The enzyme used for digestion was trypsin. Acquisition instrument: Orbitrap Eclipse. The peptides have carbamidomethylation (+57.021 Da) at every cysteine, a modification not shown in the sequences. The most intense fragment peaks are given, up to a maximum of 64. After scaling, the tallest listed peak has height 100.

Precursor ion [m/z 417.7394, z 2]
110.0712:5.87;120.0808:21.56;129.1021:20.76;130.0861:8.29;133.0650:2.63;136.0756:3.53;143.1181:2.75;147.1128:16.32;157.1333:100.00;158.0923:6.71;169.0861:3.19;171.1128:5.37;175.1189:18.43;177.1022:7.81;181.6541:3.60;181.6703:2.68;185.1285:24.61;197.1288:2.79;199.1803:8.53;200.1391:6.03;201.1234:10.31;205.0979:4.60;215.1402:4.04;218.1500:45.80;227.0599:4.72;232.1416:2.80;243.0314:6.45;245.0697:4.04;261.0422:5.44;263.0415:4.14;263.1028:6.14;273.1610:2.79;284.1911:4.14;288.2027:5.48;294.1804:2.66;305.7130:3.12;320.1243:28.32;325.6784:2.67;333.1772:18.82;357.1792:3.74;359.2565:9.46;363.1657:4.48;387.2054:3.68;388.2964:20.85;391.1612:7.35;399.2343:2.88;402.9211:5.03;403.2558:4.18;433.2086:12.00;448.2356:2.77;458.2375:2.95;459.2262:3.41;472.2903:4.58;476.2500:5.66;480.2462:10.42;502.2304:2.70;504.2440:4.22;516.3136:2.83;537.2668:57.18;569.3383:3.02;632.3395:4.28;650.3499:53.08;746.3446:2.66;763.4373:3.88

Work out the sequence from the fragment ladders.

The 2+ precursor ion, m/z 417.7394, has neutral mass 833.464 Da.

y ladder as read from the C-terminus, with water plus a proton (19.018) as the base:
y1 147.1128: +128.0950 = K
y2 218.1500: +71.0372 = A
y3 333.1772: +115.0272 = D
y4 480.2462: +147.0690 = F
y5 537.2668: +57.0206 = G
y6 650.3499: +113.0831 = L/I
y7 763.4373: +113.0874 = L/I
Between the last y ion and the whole peptide (MH+): 71.03 = A

With a calculated mass of 833.465 Da, ALLGFDAK is the matched peptide. Caveat: nothing in these steps tells L from I.

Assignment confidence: high
Explained peaks: 120.0808 (Imm-F), 129.1021 (y_1-H2O), 130.0861 (y_1-NH3), 143.1181 (int. LG-CO), 147.1128 (y_1), 157.1333 (a_2), 171.1128 (int. LG), 177.1022 (int. GF-CO), 185.1285 (b_2), 200.1391 (y_2-H2O), 201.1234 (y_2-NH3), 205.0979 (int. GF), 218.1500 (y_2), 263.1028 (int. FD), 320.1243 (int. GFD), 325.6784 (y_6^2), 333.1772 (y_3), 391.1612 (int. GFDA), 433.2086 (int. LGFD), 480.2462 (y_4), 537.2668 (y_5), 632.3395 (y_6-H2O), 650.3499 (y_6), 763.4373 (y_7)